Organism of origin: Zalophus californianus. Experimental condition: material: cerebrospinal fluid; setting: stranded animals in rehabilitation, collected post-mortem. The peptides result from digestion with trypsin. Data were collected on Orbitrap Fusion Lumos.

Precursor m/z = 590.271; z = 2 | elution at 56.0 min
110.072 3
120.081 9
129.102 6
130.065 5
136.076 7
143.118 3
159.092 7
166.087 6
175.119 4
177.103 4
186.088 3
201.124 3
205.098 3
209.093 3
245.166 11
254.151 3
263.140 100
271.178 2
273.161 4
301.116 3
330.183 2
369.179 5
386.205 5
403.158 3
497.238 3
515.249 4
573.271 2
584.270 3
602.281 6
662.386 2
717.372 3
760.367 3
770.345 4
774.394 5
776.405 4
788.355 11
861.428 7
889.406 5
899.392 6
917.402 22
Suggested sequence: KAADESWEPF
Confidence in the match: very high
Chemical formula: C54H74N12O18
Theoretical neutral mass: 1178.5244 Da
Explained intensity: 69%
Bond coverage: 7 of 9
Protein match: Transthyretin (TTR, A0A6J2BQ58)
Protein positions: 55-64
Neutral mass: 1178.527 Da
Cleavage: one end was not made by the enzyme
Stretches of unproven order: K1-A3
Annotated peaks: F immonium 120.081, W immonium 159.092, y1 166.087, b3-NH3 254.151, y2 263.140, b3 271.178, b4-NH3 369.179, b4 386.205, b5-H2O 497.238, b5 515.249, b6-H2O 584.270, b6 602.281, a7 760.367, b7-H2O 770.345, b7 788.355, a8 889.406, b8-H2O 899.392, b8 917.402